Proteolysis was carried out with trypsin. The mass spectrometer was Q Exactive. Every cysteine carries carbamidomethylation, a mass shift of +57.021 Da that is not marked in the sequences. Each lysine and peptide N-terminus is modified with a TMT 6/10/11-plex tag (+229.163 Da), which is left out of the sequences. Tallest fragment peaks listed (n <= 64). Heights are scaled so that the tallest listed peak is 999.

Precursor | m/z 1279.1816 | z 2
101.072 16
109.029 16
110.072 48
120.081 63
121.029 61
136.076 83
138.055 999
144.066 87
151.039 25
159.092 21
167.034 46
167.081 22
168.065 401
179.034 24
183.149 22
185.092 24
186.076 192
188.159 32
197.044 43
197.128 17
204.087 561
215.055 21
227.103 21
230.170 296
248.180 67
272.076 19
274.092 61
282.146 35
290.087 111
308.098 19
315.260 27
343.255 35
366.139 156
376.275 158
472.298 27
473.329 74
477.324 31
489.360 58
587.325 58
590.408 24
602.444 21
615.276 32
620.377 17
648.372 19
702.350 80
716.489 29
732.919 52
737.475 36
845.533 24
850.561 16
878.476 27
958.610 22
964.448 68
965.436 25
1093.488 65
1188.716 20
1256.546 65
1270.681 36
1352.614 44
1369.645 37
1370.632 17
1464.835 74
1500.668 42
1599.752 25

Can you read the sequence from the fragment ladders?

Neutral mass 2556.349 Da (precursor m/z 1279.1816, 2+).

y series read C-terminus first; origin at water plus a proton (19.018):
y1 376.275: +357.257 = K(+229.16)
y2 489.360: +113.085 = L/I
y3 602.444: +113.084 = L/I
y4 716.489: +114.045 = N
y5 845.533: +129.044 = E
y6 958.610: +113.077 = L/I
y8 1188.716: +230.106 = maybe E + T, or M + V; order not shown
Spacing between the final y ion and MH+: 1368.64 = residues left unassigned

b series | from N-terminus | start H+ (1.007):
b1 343.255: +342.248 = L/I with the terminal +229.16
b2 472.298: +129.043 = E
b3 587.325: +115.027 = D
b4 702.350: +115.025 = D
b6 964.448: +262.098 = maybe D + F, or M + M; order not shown
b7 1093.488: +129.040 = E
b8 1256.546: +163.058 = Y
b9 1369.645: +113.099 = L/I
b10 1500.668: +131.023 = M
b11 1599.752: +99.084 = V

Reading, N- to C-terminus: LEDD{262.098}EYLMVLENLLK (unresolved stretches are given as masses). Leu and Ile weigh the same, so both are written L.

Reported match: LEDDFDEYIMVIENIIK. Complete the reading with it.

FD accounts for the 262.098 gap (calc. 262.095).
Total: 2556.344 Da calculated, 2556.349 Da from the precursor.

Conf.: very high, 99%
Assigned peaks:
120.081: Imm-F
136.076: Imm-Y
230.170: whole tag
315.260: a1
343.255: b1
376.275: y1
472.298: b2
489.360: y2
587.325: b3
602.444: y3
702.350: b4
716.489: y4
845.533: y5
958.610: y6
964.448: b6
1093.488: b7
1188.716: y8
1256.546: b8
1270.681: precursor-17^2
1369.645: b9
1500.668: b10
1599.752: b11